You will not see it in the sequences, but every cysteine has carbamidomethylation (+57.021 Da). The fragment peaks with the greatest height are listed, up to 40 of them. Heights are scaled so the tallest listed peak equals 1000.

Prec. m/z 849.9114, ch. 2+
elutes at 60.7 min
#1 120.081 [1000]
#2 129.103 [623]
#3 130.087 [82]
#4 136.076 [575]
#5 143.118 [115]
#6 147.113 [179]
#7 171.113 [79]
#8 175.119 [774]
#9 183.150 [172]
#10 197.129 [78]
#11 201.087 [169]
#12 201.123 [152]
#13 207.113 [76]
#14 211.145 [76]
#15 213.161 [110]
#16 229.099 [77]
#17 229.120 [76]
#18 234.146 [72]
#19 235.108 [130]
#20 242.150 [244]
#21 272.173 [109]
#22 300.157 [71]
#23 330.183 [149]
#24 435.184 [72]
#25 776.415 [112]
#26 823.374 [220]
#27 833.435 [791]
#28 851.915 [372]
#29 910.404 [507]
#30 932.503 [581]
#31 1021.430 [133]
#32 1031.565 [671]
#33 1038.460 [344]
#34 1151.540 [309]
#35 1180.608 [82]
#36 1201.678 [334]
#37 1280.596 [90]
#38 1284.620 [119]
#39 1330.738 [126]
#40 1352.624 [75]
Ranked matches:
#1 ISFAELQSGTNNFDR - 99%
Modified residues: none; Formula: C73H111N21O26; Mass error: +4.3 ppm; Explained intensity: 36%; Bonds covered: 7 of 14; Precursor neutral mass: 1697.808 Da; Order not fixed by the main ion series: I1-S2, F3-A4, G9-D14
Ions assigned: immonium F (120.081), y1 (175.119), b2 (201.123), b3-H2O (330.183), y7 (823.374), y8 (910.404), y9-NH3 (1021.430), y9 (1038.460), y10 (1151.540), y11 (1280.596)

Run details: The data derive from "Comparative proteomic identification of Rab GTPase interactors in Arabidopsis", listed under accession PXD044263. This one is from Arabidopsis thaliana. Experimental condition: strain: Col-0; material: roots; treatment: naphthyl acetic acid; dose: 5 µM; time: 3 days after treatment (17 days growth); medium: 0.3x Murashige and Skoog, 1% sucrose, liquid; extract: anti-GFP co-immunoprecipitation of crosslinked microsomes. Protease: trypsin. The mass spectrometer used for acquisition was Q Exactive.